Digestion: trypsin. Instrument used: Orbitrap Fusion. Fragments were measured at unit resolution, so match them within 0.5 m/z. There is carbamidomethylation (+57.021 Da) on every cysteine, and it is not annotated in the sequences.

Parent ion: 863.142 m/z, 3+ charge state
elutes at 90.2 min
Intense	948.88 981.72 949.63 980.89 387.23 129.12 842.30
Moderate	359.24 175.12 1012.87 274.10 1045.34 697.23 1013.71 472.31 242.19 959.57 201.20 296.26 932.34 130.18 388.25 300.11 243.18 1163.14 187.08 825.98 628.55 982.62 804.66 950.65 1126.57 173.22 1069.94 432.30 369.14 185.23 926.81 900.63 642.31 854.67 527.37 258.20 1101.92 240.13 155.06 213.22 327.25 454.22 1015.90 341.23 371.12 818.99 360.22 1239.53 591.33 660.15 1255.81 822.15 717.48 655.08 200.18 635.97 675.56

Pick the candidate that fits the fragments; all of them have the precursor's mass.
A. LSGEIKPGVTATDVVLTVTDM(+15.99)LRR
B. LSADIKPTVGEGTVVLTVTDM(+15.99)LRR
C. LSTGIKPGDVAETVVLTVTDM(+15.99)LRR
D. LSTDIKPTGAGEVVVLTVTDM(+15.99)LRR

LSGEIKPGVTATDVVLTVTDM(+15.99)LRR (A). b and y ion matches: 14 for A, 12 for B, 9 for C and 6 for D.

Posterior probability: 99%
Annotation: 173.22 a2, 175.12 y1, 201.20 b2, 240.13 b3-H2O, 258.20 b3, 296.26 y4^2+, 359.24 a4, 369.14 b4-H2O, 387.23 b4, 388.25 b4 iso1, 472.31 a5, 527.37 b11^2+, 591.33 y4, 628.55 b6, 660.15 y11^2+, 717.48 y12^2+, 932.34 y17^2+, 980.89 y18^2+